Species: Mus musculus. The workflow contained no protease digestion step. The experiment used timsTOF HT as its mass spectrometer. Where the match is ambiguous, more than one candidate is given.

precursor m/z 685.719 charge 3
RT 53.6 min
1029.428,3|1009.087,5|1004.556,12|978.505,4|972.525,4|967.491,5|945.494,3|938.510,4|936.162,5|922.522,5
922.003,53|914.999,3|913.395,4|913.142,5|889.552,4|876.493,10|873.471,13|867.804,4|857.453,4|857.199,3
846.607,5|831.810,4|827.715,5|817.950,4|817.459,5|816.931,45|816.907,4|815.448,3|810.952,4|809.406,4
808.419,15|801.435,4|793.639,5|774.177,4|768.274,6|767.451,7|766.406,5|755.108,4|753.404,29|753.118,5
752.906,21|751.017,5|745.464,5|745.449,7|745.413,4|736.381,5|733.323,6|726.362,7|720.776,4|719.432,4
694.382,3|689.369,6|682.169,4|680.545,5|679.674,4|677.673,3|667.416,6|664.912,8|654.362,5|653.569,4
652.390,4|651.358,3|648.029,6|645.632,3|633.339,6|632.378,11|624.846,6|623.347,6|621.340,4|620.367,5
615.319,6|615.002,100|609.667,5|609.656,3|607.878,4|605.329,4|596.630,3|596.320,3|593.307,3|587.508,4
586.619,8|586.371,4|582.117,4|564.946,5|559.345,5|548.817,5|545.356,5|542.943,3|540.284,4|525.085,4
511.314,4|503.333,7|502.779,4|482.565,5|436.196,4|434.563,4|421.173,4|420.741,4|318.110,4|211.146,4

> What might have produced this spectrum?
IVPLQGAQMLQMLEKSLR - firm

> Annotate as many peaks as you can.
615.00 y16³⁺ | 922.00 y16²⁺ | 816.93 y14²⁺ | 753.40 y13²⁺ isotope | 752.91 y13²⁺ | 808.42 y14-NH3²⁺ | 873.47 y15²⁺ | 1004.56 y8 | 632.38 y5 | 876.49 y7 | 503.33 y4 | 624.85 y10²⁺ | 648.03 y17³⁺ | 745.46 y6 | 502.78 y8²⁺ | 938.51 b9